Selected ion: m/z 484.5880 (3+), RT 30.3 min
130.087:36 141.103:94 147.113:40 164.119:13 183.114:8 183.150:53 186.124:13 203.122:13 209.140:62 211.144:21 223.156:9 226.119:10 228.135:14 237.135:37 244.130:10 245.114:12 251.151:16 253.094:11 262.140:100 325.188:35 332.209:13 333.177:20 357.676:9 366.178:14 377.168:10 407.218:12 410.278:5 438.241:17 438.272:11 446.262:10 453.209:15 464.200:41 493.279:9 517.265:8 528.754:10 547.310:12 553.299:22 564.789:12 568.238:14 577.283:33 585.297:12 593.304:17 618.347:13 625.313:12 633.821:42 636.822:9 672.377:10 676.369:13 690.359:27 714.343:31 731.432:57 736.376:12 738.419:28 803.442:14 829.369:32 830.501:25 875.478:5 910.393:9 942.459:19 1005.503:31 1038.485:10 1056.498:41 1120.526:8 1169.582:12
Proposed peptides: {"(+57.02)-KPLNIDHLSDDK": "85%"}
Monoisotopic mass: 1450.7416 Da
Mass error: +0.4 ppm
Cleavages seen: 11 of 11
Protein: Troponin T, fast skeletal muscle (Tnnt3, Q9QZ47)
Protein's organism: Mus musculus
Fragment annotation:
  262.140 y2
  183.150 internal-PL-CO
  633.821 y11++
  1056.498 y9
  464.200 y4
  147.113 y1
  130.087 y1-NH3
  325.188 internal-PLN
  577.283 y5
  829.369 y7
  714.343 y6
  738.419 b6
  690.359 internal-PLNIDH
  553.299 internal-PLNID
  211.144 internal-PL
  942.459 y8
  438.241 b7++
  251.151 internal-HL
  453.209 internal-DHLS
  366.178 internal-IDH
  228.135 internal-LN
  186.124 b1
  1169.582 y10
  585.297 y10++
  245.114 y2-NH3
  625.313 y11-NH3++
  253.094 internal-DH
  438.272 internal-PLNI
  244.130 y2-H2O
  1038.485 y9-H2O
  377.168 y3
  528.754 y9++
  493.279 b4-NH3
  223.156 internal-HL-CO
  357.676 y6++
  875.478 b7

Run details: organism=Mus musculus. The sample: material: soleus muscle fiber sarcoplasm, laser-microdissected; extract: tryptic digest. Proteolysis was carried out with trypsin. The spectra were recorded on Q Exactive.